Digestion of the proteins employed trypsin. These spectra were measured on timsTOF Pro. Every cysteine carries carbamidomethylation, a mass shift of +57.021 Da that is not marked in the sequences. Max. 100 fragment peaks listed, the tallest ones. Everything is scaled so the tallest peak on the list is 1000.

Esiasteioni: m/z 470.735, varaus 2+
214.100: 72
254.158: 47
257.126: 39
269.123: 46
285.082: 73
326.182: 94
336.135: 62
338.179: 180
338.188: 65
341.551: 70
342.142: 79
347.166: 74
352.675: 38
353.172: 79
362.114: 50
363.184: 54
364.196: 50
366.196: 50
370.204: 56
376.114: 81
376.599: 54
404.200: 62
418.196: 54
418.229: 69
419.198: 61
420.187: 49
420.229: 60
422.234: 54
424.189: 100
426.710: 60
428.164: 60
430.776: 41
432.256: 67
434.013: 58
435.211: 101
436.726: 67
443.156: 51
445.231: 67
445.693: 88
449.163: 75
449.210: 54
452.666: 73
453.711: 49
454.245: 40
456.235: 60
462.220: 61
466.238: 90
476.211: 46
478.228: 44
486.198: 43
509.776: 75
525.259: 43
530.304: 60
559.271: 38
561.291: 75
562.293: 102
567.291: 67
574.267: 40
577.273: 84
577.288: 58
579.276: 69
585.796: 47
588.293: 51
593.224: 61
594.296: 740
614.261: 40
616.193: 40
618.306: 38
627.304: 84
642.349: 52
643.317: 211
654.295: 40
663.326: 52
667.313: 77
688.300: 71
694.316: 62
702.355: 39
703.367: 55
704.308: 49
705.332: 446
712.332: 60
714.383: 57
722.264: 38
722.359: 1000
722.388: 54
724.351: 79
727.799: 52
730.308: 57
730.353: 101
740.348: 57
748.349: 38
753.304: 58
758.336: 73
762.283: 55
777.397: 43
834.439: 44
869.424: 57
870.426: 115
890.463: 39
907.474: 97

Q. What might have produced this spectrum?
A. AFQQQYR
Confidence: 0.95

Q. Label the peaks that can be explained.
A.
mz,ion
338.179,y2 +YR
466.238,y3 +Q
594.296,y4 +Q
722.359,y5 +Q
869.424,y6 +F
435.211,y6^2+
347.166,b3 +AFQ
449.210,y3-NH3
577.273,y4-NH3
705.332,y5-NH3
353.172,y5-NH3^2+
426.710,y6-NH3^2+
748.349,b6-H2O
462.220,precursor-NH3^2+
420.187,internal-QQY

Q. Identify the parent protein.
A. EcsC family protein (CCNA_01786, A0A0H3CAB3), residues 180 to 186.

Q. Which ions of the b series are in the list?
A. b3.